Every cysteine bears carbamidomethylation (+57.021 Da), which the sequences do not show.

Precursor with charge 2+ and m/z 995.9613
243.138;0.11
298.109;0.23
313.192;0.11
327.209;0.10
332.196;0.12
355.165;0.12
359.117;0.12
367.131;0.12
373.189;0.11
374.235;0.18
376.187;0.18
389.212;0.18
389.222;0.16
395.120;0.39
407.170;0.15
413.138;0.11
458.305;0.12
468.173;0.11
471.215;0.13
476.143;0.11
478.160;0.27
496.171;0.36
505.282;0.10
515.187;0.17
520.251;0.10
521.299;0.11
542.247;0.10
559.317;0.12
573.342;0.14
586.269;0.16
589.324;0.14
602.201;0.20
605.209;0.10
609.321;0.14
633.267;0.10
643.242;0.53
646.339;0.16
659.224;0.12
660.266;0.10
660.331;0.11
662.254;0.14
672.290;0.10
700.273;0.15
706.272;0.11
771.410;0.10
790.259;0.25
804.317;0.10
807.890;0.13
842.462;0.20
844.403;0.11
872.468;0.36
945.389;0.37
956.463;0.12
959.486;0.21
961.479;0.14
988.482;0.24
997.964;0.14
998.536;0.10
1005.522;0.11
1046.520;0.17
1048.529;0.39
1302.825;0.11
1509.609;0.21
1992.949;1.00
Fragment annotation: 332.196 is y3 +NAK; 389.212 is y4 +G; 520.251 is y5 +M; 1046.520 is y11; 660.266 is b5; 945.389 is b8 +GDL
Possible sequences:
  YFDSFGDLPSASAIMGNAK [fairly high, 90%]
PTMs: none
Calculated monoisotopic mass: 1989.9142 Da
Error: -3.1 ppm
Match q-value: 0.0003
Neutral mass: 1989.908 Da
Order not shown by the fragments: Y1-F5, G6-L8, P9-I14, N17-K19

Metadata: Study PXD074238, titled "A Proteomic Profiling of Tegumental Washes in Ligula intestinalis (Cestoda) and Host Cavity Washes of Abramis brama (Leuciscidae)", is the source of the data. Washes in PBS with protease inhibitors; SDS lysis, TCEP reduction, chloroacetamide alkylation, S-Trap trypsin digestion; nano-LC on Aurora C18 column, 70-min gradient; timsTOF Pro positive-mode DDA-PASEF. The sample: extract: PBS wash with protease inhibitors. Cleavage enzyme: trypsin. Tandem mass spectra were obtained on timsTOF Pro.